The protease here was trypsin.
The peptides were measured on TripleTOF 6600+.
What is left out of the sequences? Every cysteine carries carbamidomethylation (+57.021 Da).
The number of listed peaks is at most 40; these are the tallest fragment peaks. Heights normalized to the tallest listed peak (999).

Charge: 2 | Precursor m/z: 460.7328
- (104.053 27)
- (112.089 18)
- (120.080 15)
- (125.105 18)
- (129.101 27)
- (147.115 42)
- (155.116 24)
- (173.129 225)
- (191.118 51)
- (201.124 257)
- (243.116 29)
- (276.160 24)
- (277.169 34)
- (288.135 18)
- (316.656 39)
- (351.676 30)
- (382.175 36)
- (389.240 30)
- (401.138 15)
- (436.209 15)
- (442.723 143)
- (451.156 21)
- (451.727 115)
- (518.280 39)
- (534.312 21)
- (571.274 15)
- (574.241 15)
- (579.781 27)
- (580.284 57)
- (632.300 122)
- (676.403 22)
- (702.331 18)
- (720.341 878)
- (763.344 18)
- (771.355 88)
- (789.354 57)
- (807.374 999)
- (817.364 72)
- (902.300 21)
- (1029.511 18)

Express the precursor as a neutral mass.
919.451 Da, where the mass equals 2 times (m/z − 1.00728).

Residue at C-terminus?
Lysine (K).

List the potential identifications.
LSSDEIEK - near certain, 99%

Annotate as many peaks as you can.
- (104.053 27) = ?
- (112.089 18) = ?
- (120.080 15) = ?
- (125.105 18) = ?
- (129.101 27) = y1-H2O
- (147.115 42) = y1
- (155.116 24) = ?
- (173.129 225) = a2
- (191.118 51) = ?
- (201.124 257) = b2
- (243.116 29) = ?
- (276.160 24) = y2
- (277.169 34) = ?
- (288.135 18) = ?
- (316.656 39) = ?
- (351.676 30) = ?
- (382.175 36) = ?
- (389.240 30) = y3
- (401.138 15) = ?
- (436.209 15) = ?
- (442.723 143) = ?
- (451.156 21) = ?
- (451.727 115) = precursor-H2O^2
- (518.280 39) = y4
- (534.312 21) = ?
- (571.274 15) = ?
- (574.241 15) = ?
- (579.781 27) = ?
- (580.284 57) = ?
- (632.300 122) = ?
- (676.403 22) = ?
- (702.331 18) = y6-H2O
- (720.341 878) = y6
- (763.344 18) = ?
- (771.355 88) = ?
- (789.354 57) = y7-H2O
- (807.374 999) = y7
- (817.364 72) = ?
- (902.300 21) = ?
- (1029.511 18) = ?

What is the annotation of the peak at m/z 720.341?
The annotation at m/z 720.341 is y6, which stands for the last 6 residues (SDEIEK), charge 1+.

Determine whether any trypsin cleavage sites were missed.
The peptide contains none.